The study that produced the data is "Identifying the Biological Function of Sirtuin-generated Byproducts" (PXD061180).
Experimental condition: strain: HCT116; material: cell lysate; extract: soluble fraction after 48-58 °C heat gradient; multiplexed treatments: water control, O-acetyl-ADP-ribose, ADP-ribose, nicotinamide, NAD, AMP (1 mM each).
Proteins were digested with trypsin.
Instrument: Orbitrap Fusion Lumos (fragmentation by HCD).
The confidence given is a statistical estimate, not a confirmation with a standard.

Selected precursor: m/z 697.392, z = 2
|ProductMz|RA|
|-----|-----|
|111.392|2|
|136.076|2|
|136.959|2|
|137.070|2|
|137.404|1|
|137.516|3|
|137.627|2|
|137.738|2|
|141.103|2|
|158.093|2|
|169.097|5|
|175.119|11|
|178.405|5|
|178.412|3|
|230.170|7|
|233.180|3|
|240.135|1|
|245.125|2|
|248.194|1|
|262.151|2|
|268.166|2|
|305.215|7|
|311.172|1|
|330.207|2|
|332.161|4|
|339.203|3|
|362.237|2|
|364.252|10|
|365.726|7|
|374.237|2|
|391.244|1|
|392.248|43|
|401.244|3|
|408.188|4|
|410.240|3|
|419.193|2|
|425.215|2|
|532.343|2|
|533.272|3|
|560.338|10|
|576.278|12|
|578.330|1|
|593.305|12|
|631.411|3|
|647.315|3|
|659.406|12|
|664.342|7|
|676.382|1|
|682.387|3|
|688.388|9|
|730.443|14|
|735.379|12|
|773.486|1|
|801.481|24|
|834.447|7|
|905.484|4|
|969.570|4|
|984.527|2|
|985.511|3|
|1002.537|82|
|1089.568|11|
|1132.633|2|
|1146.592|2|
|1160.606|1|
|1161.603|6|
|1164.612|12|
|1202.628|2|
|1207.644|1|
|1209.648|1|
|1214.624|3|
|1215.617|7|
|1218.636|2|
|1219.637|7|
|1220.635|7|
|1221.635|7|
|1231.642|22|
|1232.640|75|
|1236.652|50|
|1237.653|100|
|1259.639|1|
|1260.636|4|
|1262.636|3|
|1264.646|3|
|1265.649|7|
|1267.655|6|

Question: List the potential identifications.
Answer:
  (tmtpro)-SPAVAAPAYSR (very strong)

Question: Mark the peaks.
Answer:
* 136.08 = Y immonium
* 141.10 = int. PA-CO
* 158.09 = y1-NH3
* 169.10 = int. PA
* 175.12 = y1
* 240.14 = int. AAP
* 245.13 = y2-NH3
* 262.15 = y2
* 268.17 = int. PAV
* 305.22 = cleaved tag
* 311.17 = int. AAPA
* 332.16 = int. PAY
* 339.20 = int. PAVA
* 364.25 = a1
* 392.25 = b1
* 408.19 = y3-NH3
* 410.24 = int. PAVAA
* 419.19 = int. PAYS
* 425.22 = y3
* 532.34 = a3
* 560.34 = b3
* 576.28 = y5-NH3
* 593.31 = y5
* 631.41 = a4
* 647.32 = y6-NH3
* 659.41 = b4
* 664.34 = y6
* 688.39 = p-H2O++
* 730.44 = b5
* 735.38 = y7
* 773.49 = a6
* 801.48 = b6
* 834.45 = y8
* 905.48 = y9
* 969.57 = b8
* 984.53 = y10-H2O
* 985.51 = y10-NH3
* 1002.54 = y10
* 1132.63 = b9